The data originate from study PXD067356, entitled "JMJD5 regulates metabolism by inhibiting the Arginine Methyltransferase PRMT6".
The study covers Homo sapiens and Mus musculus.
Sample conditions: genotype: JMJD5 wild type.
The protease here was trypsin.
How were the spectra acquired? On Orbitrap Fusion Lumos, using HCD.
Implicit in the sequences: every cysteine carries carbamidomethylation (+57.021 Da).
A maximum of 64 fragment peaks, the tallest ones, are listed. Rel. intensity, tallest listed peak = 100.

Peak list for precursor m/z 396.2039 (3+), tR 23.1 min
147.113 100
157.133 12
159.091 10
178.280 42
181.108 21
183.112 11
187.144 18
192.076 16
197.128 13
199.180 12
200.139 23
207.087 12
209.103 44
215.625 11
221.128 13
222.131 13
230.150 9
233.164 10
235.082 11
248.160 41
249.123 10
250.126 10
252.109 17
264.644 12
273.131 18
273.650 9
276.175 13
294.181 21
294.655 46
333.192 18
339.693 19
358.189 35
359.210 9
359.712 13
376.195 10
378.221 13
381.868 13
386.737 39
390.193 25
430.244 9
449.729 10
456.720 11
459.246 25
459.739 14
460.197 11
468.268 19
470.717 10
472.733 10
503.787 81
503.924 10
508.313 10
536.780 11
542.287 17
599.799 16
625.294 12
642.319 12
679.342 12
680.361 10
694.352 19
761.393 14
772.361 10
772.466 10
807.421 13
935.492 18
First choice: (carb)-AHQIDREFK (fairly high)
Calculated mass: 1185.5891 Da
Precursor error: +0.7 ppm
Matched intensity: 22%
Bond coverage: 5 of 8
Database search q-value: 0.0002
Source protein: Acyl-CoA dehydrogenase family member 11 (ACAD11, Q709F0)
Position in protein: 81-89
Peak assignments:
147.113 100 y1
157.133 12 none
159.091 10 none
178.280 42 none
181.108 21 none
183.112 11 none
187.144 18 none
192.076 16 none
197.128 13 none
199.180 12 none
200.139 23 none
207.087 12 none
209.103 44 none
215.625 11 none
221.128 13 none
222.131 13 none
230.150 9 none
233.164 10 none
235.082 11 none
248.160 41 none
249.123 10 none
250.126 10 none
252.109 17 b2
264.644 12 none
273.131 18 none
273.650 9 none
276.175 13 none
294.181 21 y2
294.655 46 none
333.192 18 none
339.693 19 none
358.189 35 y8³⁺
359.210 9 none
359.712 13 none
376.195 10 none
378.221 13 none
381.868 13 none
386.737 39 none
390.193 25 none
430.244 9 none
449.729 10 none
456.720 11 none
459.246 25 y7-H2O²⁺
459.739 14 y7-NH3²⁺
460.197 11 none
468.268 19 none
470.717 10 none
472.733 10 none
503.787 81 none
503.924 10 none
508.313 10 none
536.780 11 y8²⁺
542.287 17 none
599.799 16 none
625.294 12 none
642.319 12 none
679.342 12 none
680.361 10 none
694.352 19 y5
761.393 14 none
772.361 10 none
772.466 10 none
807.421 13 none
935.492 18 y7